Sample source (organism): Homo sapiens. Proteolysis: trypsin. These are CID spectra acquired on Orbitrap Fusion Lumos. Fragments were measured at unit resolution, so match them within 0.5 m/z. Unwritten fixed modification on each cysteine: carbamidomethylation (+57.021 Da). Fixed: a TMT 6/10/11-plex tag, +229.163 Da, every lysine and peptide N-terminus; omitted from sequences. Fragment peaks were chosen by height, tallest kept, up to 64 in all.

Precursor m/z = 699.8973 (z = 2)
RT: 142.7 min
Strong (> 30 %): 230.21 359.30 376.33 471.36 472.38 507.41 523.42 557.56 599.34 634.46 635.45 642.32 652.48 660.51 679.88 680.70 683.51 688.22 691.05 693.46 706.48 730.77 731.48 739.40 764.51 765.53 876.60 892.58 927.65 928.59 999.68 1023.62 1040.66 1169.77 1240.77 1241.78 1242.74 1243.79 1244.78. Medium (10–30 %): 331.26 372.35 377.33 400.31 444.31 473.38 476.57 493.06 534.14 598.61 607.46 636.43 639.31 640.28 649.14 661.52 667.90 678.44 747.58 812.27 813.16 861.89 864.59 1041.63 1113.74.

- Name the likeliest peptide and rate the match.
  ELYAWMK - very high, 99%

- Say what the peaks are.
  635.45: b(3); 376.33: y(1); 927.65: y(5); 764.51: y(4); 1040.66: y(6); 472.38: b(2); 507.41: y(2); 359.30: b(1); 1023.62: b(6); 691.05: p-H2O++; 693.46: y(3); 892.58: b(5); 928.59: y(5) 13C; 706.48: b(4); 765.53: y(4) 13C; 636.43: b(3) 13C; 1041.63: y(6) 13C; 747.58: y(4)-NH3; 678.44: a(4); 331.26: a(1); 473.38: b(2) 13C; 607.46: a(3); 377.33: y(1) 13C; 864.59: a(5); 444.31: a(2)